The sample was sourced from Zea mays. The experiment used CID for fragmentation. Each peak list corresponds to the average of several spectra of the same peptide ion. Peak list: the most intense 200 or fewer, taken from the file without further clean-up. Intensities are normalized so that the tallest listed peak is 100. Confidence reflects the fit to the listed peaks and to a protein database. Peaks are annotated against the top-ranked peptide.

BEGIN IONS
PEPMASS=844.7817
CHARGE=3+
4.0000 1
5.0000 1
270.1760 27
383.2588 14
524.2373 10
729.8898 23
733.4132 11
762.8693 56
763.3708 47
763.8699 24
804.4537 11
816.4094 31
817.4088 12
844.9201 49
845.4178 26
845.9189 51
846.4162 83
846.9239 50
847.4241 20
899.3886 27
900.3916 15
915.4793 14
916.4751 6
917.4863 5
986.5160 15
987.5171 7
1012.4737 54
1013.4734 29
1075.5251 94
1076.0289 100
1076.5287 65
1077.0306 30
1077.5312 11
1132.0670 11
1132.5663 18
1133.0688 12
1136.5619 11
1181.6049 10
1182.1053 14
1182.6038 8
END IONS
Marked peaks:
m/z 816.4094: y(7)
m/z 915.4793: y(8)
m/z 986.5160: y(9)
m/z 1075.5251: y(20)^2
m/z 1132.0670: y(21)^2
m/z 1181.6049: y(22)^2
m/z 270.1760: b(3)
m/z 383.2588: b(4)
m/z 817.4088: y(7)+i
m/z 916.4751: y(8)+i
m/z 917.4863: y(8)+2i
m/z 987.5171: y(9)+i
m/z 1076.0289: y(20)^2+i
m/z 1076.5287: y(20)^2+2i
m/z 1077.0306: y(20)^2+3i
m/z 1132.5663: y(21)^2+i
m/z 1133.0688: y(21)^2+2i
m/z 1182.1053: y(22)^2+i
m/z 1182.6038: y(22)^2+2i
Sequence: AVVIPVATEHEDLTAAVNEDALVR, strong, 90%
Formula: C110H182N30O38; Explained intensity: 45%; Bond coverage: 6 of 23